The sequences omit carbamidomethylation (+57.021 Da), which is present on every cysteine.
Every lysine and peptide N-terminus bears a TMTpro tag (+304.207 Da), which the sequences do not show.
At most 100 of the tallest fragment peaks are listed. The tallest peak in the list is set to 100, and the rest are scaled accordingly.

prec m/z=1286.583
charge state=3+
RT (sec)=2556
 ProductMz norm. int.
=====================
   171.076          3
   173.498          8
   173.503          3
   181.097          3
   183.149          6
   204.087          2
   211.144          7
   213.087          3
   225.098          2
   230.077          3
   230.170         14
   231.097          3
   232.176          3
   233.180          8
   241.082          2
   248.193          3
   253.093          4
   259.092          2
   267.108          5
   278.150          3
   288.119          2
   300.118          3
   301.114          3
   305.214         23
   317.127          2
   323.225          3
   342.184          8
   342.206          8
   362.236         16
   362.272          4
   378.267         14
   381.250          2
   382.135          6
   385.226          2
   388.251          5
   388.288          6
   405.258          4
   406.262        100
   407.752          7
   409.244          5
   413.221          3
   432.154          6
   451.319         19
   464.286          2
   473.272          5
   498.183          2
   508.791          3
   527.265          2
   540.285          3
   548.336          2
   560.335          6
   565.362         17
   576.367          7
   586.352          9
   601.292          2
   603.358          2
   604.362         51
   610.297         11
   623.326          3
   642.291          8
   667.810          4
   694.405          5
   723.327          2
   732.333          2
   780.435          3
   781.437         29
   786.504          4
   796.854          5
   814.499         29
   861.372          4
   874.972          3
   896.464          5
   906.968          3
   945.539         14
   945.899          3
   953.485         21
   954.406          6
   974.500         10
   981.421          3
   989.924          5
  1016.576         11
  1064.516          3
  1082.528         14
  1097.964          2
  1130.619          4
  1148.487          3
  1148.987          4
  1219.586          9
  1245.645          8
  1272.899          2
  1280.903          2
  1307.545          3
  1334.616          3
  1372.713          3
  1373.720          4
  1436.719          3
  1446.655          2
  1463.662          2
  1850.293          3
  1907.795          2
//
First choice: TPTPLMANDSTETSEAGEEEEDHEGDSENK (0.99)
Mods: only the fixed ones
Chemical formula: C144[13C]14H247N37[15N]4O68S
Theoretical neutral mass: 3856.7202 Da
Bond coverage: 23 of 29
Protein match: Vesicle amine transport 1-like (Vat1l, M0R3N4)
Location: 381-410
Organism: Rattus norvegicus
Measured neutral mass: 3856.727 Da
Order not shown by the fragments: P2-T3, P4-L5, S10-E12, S14-E15, G17-E18
Annotation:
183.15,internal PL-CO
211.14,internal PL
213.09,internal TE-H2O
225.10,internal DH-CO
230.08,internal ND
231.10,internal TE
241.08,internal EE-H2O
253.09,internal DH
259.09,internal EE
267.11,internal HE
288.12,internal SEA
301.11,internal AND
305.21,cleaved tag
317.13,internal MAN
342.18,internal PLM
378.27,a_1
382.14,internal EDH
406.26,b_1
409.24,internal PTPL
413.22,internal PLMA
432.15,internal MAND
451.32,y_1
527.27,internal PLMAN
540.29,internal PTPLM
548.34,y_2-NH3
565.36,y_2
576.37,a_3
586.35,b_3-H2O
601.29,y_8-H2O 2+
604.36,b_3
610.30,y_8 2+
642.29,internal PLMAND
667.81,y_9 2+
694.41,y_3
723.33,y_10-H2O 2+
732.33,y_10 2+
781.44,y_4
786.50,a_5
796.85,y_11 2+
814.50,b_5
861.37,y_12 2+
896.46,y_5
945.54,b_6
945.90,y_14-NH3 2+
953.49,y_6
954.41,y_14 2+
989.92,y_15 2+
1016.58,b_7
1064.52,y_7-H2O
1082.53,y_7
1097.96,y_17 2+
1130.62,b_8
1148.49,y_18 2+
1148.99,y_18 2+ isotope
1219.59,y_8
1245.65,b_9
1280.90,precursor-NH3 3+
1334.62,y_9
1463.66,y_10
1907.80,y_14

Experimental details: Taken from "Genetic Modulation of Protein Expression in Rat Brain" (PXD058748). Sample: Rattus norvegicus. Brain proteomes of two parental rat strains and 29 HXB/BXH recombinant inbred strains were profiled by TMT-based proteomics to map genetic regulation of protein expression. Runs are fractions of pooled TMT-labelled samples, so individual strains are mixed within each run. Proteins were subjected to digestion with trypsin. MS2 spectra: HCD, acquired on Orbitrap Fusion.